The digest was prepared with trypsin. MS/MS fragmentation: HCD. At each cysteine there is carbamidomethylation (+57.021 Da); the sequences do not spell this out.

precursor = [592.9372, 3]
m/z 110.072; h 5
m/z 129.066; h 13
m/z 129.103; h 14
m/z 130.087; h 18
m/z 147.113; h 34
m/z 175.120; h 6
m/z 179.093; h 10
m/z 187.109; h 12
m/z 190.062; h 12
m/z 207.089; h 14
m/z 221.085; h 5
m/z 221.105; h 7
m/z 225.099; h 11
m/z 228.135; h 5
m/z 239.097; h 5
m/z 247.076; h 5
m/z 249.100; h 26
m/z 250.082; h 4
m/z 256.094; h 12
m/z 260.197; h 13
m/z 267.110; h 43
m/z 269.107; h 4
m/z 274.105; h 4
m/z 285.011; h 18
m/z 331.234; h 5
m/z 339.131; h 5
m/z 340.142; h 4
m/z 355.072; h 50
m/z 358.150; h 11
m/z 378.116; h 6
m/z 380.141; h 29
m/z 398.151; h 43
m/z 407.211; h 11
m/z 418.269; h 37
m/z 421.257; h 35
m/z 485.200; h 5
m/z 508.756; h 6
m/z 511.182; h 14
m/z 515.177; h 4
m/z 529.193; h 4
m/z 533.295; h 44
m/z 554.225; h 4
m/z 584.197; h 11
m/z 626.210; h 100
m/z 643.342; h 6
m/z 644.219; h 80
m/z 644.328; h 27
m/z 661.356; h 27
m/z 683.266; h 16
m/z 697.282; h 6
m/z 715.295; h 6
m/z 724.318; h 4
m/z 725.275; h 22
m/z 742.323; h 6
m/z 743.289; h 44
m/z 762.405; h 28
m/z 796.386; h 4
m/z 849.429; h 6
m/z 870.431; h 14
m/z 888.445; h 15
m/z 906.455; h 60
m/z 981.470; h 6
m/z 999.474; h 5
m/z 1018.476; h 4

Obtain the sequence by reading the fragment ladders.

The 3+ precursor ion, m/z 592.9372, has neutral mass 1775.790 Da.

Stepping through the y ions from the C-terminus, beginning from water plus a proton (19.018):
y1 147.113: +128.095 = K
y2 260.197: +113.084 = L/I
y3 331.234: +71.037 = A
y4 418.269: +87.035 = S
y5 533.295: +115.026 = D
y6 661.356: +128.061 = Q
y7 762.405: +101.049 = T
y8 849.429: +87.024 = S
y9 906.455: +57.026 = G
Gap from the last y ion to MH+: 870.34 = an unresolved gap

With a proton (1.007) as the starting point, the b ladder from the N-terminus reads:
b2 267.110: +266.103 = tentatively E + H, order unknown
b3 398.151: +131.041 = M
b4 529.193: +131.042 = M
b5 644.219: +115.026 = D
b6 743.289: +99.070 = V

Joining the ladders at b 743.289 and y 906.455: 128.06 = Q

So far the sequence reads [gap 266.103]MMDVQGSTQDSALK, with masses in place of the unread parts. Mass does not tell L from I, so L stands for either.

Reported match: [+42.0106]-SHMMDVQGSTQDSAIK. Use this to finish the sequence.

266.103 Da is [+42.0106]-SH, whose residues add up to 266.102.
The peptide's calculated mass is 1775.782 Da.

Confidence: 99%
Interpreted peaks: 110.072 H immonium, 129.103 y1-H2O, 130.087 y1-NH3, 147.113 y1, 228.135 VQ internal, 247.076 MD internal, 249.100 b2-H2O, 256.094 b4-H2O++, 260.197 y2, 267.110 b2, 269.107 HM internal, 274.105 DSA internal, 331.234 y3, 378.116 MMD internal, 380.141 b3-H2O, 398.151 b3, 418.269 y4, 508.756 y10-H2O++, 511.182 b4-H2O, 515.177 HMMD internal, 529.193 b4, 533.295 y5, 626.210 b5-H2O, 643.342 y6-H2O, 644.219 b5, 644.328 y6-NH3, 661.356 y6, 715.295 a6, 725.275 b6-H2O, 743.289 b6, 762.405 y7, 849.429 y8, 888.445 y9-H2O, 906.455 y9